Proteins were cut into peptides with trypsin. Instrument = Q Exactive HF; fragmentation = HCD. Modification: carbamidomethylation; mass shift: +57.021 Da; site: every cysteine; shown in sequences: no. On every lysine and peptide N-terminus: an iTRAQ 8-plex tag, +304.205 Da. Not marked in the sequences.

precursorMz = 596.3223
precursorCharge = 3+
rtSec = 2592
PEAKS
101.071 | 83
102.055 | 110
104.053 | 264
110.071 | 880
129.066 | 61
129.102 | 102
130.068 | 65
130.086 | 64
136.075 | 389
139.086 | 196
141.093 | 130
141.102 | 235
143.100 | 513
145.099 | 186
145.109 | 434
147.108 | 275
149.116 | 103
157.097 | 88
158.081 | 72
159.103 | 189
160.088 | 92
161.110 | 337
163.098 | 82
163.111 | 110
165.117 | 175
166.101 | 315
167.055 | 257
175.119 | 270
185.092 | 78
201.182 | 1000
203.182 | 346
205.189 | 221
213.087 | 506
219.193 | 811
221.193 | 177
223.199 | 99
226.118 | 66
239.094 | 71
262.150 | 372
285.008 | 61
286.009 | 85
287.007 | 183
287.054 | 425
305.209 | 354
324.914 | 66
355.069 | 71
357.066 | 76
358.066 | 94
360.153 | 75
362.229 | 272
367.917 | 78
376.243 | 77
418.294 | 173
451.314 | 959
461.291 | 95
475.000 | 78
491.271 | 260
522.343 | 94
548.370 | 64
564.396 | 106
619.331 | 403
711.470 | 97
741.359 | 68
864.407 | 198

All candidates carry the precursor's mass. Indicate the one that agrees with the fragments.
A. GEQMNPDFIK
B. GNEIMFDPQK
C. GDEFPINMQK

Option A.

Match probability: 0.99
Ions assigned:
101.071 → Imm-Q
102.055 → Imm-E
104.053 → Imm-M
305.209 → intact tag
362.229 → b1
451.314 → y1
491.271 → b2
564.396 → y2
619.331 → b3
711.470 → y3
864.407 → b5